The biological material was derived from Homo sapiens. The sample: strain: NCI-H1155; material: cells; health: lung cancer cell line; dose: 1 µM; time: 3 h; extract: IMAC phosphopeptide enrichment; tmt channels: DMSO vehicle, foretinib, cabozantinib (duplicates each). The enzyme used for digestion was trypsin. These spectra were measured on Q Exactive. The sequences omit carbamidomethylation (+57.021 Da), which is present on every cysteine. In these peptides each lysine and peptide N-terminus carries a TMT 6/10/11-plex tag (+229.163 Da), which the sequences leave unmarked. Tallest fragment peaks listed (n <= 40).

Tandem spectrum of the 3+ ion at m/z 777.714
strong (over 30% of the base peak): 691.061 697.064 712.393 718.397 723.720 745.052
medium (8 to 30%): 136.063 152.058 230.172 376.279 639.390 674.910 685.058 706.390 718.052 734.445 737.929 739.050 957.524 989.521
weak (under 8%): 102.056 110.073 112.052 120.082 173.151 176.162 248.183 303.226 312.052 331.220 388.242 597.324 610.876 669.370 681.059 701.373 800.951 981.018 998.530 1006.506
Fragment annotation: y1+ +K 376.28, y5+ 734.45, y7++ +KE 610.88, y8++ +G 639.39, y9++ +A 674.91, b1+ +T 331.22, b2+ +G 388.24, y11-H3PO4++ 737.93, a1+ 303.23, precursor-H3PO4+++ 745.05, immonium E 102.06, immonium F 120.08, intact tag 230.17
Leading candidate: TGM[+15.9949]GS[+79.9663]GS[+79.9663]AGKEGGPFK, probability 99%
Elemental formula: C85[13C]12H160N21[15N]3O35P2S
Calculated mass: 2330.0988 Da
Explained intensity: 24%
Taxon: Homo sapiens
Precursor neutral mass: 2330.120 Da